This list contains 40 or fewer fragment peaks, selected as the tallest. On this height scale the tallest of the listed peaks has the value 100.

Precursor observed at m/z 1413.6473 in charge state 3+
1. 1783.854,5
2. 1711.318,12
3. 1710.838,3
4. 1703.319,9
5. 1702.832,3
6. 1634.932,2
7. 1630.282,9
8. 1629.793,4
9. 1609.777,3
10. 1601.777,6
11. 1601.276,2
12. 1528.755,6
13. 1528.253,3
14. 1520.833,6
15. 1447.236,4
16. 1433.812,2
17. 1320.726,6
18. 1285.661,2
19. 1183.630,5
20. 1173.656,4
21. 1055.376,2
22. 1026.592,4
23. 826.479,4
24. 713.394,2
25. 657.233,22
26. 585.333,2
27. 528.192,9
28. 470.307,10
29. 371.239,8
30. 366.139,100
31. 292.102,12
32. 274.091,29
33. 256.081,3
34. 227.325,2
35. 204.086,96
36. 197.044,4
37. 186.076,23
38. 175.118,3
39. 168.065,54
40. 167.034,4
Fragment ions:
- 175.118: y1
- 371.239: y3
- 470.307: y4
- 585.333: y5
- 713.394: y6
- 826.479: y7
- 1026.592: y9
- 1173.656: y10
- 1320.726: y11
- 1433.812: y12
- 1520.833: y13
- 168.065: ox HexNAc-2H2O
- 186.076: ox HexNAc-H2O
- 204.086: ox HexNAc
- 274.091: ox NeuAc-H2O
- 292.102: ox NeuAc
- 366.139: ox HexHexNAc
- 528.192: ox Hex2HexNAc
- 657.233: ox HexHexNAcNeuAc
- 1183.630: Y1^2
- 1528.253: Y5^2
- 1528.755: Y5^2 isotope
Leading candidate: VSNQTLSLFFTVLQDVPVR plus an N-glycan near 2076 Da; its composition is open
Reliability: 0.90

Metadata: Sample details: material: plasma. The digesting enzyme was trypsin. Fragmented by HCD.